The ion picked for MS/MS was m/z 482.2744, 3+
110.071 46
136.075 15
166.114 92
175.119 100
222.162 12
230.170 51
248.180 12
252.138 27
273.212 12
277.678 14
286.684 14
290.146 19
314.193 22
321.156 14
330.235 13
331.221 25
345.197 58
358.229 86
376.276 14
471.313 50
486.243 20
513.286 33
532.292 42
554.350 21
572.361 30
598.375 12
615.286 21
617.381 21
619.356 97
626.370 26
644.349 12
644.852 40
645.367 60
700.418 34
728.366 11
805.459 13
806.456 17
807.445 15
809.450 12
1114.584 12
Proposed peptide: (+229.16)-QITQLEGDRR
Estimated confidence: 99%
Modifications: a TMT 6/10/11-plex tag on the N-terminus
Share of listed intensity explained: 49%
Bonds covered: 7 of 9
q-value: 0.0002
Precursor neutral mass: 1443.801 Da
Order not shown by the fragments: L5-E6, G7-D8
Interpreted peaks: 166.114 [y2++], 175.119 [y1], 230.170 [intact tag], 252.138 [y4++], 314.193 [y2-NH3], 330.235 [a1], 331.221 [y2], 358.229 [b1], 471.313 [b2], 486.243 [y4-NH3], 554.350 [b3-H2O], 572.361 [b3], 615.286 [y5-NH3], 700.418 [b4], 728.366 [y6-NH3], 1114.584 [b8]

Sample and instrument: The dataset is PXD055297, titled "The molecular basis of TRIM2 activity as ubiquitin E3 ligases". The study covers Homo sapiens and Mus musculus. The sample: method: TMT isobaric labelling, high pH reversed-phase fractionation, nanoLC-MS/MS DDA; fraction: fraction 7. The sample was digested using trypsin. MS/MS fragmentation: HCD.